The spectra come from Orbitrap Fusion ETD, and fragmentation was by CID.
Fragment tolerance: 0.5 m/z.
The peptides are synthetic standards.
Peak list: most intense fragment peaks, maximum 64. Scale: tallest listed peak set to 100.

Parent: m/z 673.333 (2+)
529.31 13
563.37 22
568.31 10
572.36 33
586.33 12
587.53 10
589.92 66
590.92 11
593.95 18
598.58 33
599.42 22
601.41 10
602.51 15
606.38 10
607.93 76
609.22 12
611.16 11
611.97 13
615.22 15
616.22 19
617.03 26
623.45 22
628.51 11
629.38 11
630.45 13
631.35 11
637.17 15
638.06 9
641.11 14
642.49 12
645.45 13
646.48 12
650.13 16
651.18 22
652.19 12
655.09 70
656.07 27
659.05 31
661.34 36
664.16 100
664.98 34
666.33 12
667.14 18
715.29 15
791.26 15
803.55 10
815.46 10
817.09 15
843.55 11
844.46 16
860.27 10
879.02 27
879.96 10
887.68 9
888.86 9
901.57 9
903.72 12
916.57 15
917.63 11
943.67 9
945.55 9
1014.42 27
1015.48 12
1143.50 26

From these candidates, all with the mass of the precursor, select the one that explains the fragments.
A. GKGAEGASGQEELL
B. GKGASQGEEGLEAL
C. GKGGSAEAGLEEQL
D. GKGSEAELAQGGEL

Candidate B. Matched b and y ions by option: 5 for A, 12 for B, 5 for C and 4 for D.

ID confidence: 99%
Peak labels:
- b6, 529.31
- b12^2, 572.36
- b7, 586.33
- b13^2, 607.93
- prec-H2O^2, 664.16
- b8, 715.29
- y9, 945.55
- b11, 1014.42
- b11 13C, 1015.48
- b12, 1143.50